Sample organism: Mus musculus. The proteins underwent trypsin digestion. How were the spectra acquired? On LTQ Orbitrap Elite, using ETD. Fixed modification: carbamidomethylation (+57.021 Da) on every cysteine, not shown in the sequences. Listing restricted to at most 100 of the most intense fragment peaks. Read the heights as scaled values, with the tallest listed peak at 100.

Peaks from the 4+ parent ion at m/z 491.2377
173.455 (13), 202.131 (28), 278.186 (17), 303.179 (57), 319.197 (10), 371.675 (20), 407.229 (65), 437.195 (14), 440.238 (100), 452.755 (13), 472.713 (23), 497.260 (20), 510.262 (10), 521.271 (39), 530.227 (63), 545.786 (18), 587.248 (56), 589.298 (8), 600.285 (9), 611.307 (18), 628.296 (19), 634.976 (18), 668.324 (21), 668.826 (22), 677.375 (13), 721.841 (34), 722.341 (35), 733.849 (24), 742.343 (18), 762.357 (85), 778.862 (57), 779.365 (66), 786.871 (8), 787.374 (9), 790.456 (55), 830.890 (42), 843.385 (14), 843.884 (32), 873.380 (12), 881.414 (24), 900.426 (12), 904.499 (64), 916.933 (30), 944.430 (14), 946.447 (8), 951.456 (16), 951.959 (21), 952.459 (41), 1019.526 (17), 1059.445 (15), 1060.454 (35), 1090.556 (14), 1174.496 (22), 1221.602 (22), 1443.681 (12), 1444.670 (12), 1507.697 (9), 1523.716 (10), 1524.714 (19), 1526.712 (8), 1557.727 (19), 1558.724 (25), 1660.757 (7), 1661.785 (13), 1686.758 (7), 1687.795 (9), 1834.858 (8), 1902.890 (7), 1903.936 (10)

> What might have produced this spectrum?
1) FLENRINDAMNMGHTAK (99%)

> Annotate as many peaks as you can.
z2 202.131 | c2 278.186 | z3 303.179 | y3 319.197 | z7++ 371.675 | c3 407.229 | z8++ 437.195 | z4 440.238 | c7++ 452.755 | z9++ 472.713 | z5 497.260 | c8++ 510.262 | c4 521.271 | z10++ 530.227 | c9++ 545.786 | z11++ 587.248 | z16+++ 600.285 | c10++ 611.307 | z6 628.296 | c11++ 668.324 | c11++ isotope 668.826 | c5 677.375 | z13++ 721.841 | z13++ isotope 722.341 | c12++ 733.849 | z7 742.343 | c13++ 762.357 | z14++ 778.862 | z14++ isotope 779.365 | c6 790.456 | c14++ 830.890 | z15++ 843.385 | z8 873.380 | c15++ 881.414 | c7 904.499 | c16++ 916.933 | c8 1019.526 | z10 1059.445 | z10+H 1060.454 | c9 1090.556 | z11+H 1174.496 | c10 1221.602 | z13+H 1443.681 | c13 1523.716 | c13 isotope 1524.714 | z14+H 1557.727 | z14+H isotope 1558.724 | c14 1660.757 | z15+H 1686.758

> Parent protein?
Ubiquinone biosynthesis protein COQ9, mitochondrial (Coq9, Q8K1Z0), residues 267 to 283.

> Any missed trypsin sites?
Missed after R5; count 1.

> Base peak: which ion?
The signal at m/z 440.238 corresponds to z4, namely the last 4 residues (HTAK), charge 1+.

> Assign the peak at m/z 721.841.
m/z 721.841 is identified as z13++, representing the last 13 residues (RINDAMNMGHTAK), charge 2+.